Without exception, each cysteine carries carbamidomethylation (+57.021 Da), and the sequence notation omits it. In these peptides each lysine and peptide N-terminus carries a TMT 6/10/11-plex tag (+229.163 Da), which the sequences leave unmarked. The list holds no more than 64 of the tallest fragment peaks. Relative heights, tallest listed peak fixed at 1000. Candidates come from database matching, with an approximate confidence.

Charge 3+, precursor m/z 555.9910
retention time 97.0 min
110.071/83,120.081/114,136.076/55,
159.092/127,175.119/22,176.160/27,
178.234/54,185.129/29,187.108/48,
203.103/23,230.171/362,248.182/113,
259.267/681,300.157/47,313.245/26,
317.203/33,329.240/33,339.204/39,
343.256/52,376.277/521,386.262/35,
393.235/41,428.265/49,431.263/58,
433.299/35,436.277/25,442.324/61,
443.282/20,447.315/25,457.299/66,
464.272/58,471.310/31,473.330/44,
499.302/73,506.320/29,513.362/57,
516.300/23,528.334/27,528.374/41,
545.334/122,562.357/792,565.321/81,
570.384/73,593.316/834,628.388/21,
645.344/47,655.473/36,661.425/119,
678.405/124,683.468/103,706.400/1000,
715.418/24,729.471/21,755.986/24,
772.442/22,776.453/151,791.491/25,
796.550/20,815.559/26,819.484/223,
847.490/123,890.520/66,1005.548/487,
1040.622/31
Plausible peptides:
- SFEIIADVWK | 0.99
Calculated monoisotopic mass: 1664.9543 Da | Matched intensity: 69% | Bonds covered: 9 of 9 | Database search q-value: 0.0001 | Organism: Bacillus subtilis | Neutral mass: 1664.951 Da | Order taken from the database: none
What each peak is:
110.071/83 "unassigned",120.081/114 "immonium F",136.076/55 "unassigned",
159.092/127 "immonium W",175.119/22 "unassigned",176.160/27 "unassigned",
178.234/54 "unassigned",185.129/29 "internal-IA",187.108/48 "unassigned",
203.103/23 "unassigned",230.171/362 "whole tag",248.182/113 "unassigned",
259.267/681 "unassigned",300.157/47 "internal-IAD",313.245/26 "unassigned",
317.203/33 "b1",329.240/33 "unassigned",339.204/39 "unassigned",
343.256/52 "unassigned",376.277/521 "y1",386.262/35 "unassigned",
393.235/41 "unassigned",428.265/49 "unassigned",431.263/58 "unassigned",
433.299/35 "unassigned",436.277/25 "a2",442.324/61 "unassigned",
443.282/20 "unassigned",447.315/25 "unassigned",457.299/66 "unassigned",
464.272/58 "b2",471.310/31 "unassigned",473.330/44 "unassigned",
499.302/73 "unassigned",506.320/29 "unassigned",513.362/57 "unassigned",
516.300/23 "unassigned",528.334/27 "unassigned",528.374/41 "unassigned",
545.334/122 "y2-NH3",562.357/792 "y2",565.321/81 "a3",
570.384/73 "unassigned",593.316/834 "b3",628.388/21 "unassigned",
645.344/47 "unassigned",655.473/36 "unassigned",661.425/119 "y3",
678.405/124 "a4",683.468/103 "unassigned",706.400/1000 "b4",
715.418/24 "unassigned",729.471/21 "unassigned",755.986/24 "unassigned",
772.442/22 "unassigned",776.453/151 "y4",791.491/25 "a5",
796.550/20 "unassigned",815.559/26 "unassigned",819.484/223 "b5",
847.490/123 "y5",890.520/66 "b6",1005.548/487 "b7",
1040.622/31 "unassigned"

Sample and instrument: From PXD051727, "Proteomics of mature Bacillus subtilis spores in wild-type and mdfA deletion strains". Derived from Bacillus subtilis PY79. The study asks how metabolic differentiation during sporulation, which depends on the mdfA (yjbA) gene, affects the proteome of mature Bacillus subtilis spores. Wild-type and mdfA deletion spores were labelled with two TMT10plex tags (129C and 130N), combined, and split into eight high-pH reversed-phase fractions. The sample: strain: PY79; material: mature spores; extract: high pH reversed-phase peptide fraction; fraction: 6. Proteins were digested with trypsin. MS/MS acquired on Orbitrap Fusion.